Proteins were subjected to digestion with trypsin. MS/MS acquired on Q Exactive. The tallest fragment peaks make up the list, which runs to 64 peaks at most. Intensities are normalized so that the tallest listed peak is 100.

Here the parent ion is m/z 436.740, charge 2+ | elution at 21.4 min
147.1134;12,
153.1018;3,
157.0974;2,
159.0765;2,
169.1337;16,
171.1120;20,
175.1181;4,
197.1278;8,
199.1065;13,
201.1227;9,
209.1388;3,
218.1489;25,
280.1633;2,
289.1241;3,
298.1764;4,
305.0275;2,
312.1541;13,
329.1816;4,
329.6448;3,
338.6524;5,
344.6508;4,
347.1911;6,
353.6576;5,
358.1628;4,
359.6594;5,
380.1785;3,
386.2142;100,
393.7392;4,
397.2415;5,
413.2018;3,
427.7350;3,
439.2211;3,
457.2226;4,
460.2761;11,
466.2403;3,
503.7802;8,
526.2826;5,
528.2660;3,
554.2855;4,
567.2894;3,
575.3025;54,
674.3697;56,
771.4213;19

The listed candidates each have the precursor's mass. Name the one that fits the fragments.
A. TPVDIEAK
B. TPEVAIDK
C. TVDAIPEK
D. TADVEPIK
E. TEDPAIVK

The peptide is TPVDIEAK (A).

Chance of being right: 99%
Matched peaks: y1 at 147.1134, int(PV-CO) at 169.1337, a2 at 171.1120, int(PV) at 197.1278, b2 at 199.1065, y2-NH3 at 201.1227, y2 at 218.1489, b3-H2O at 280.1633, b3 at 298.1764, int(PVD) at 312.1541, y3-H2O at 329.1816, y3 at 347.1911, y7²⁺ at 386.2142, b4 at 413.2018, precursor-H2O²⁺ at 427.7350, y4 at 460.2761, b5 at 526.2826, y5 at 575.3025, y6 at 674.3697, y7 at 771.4213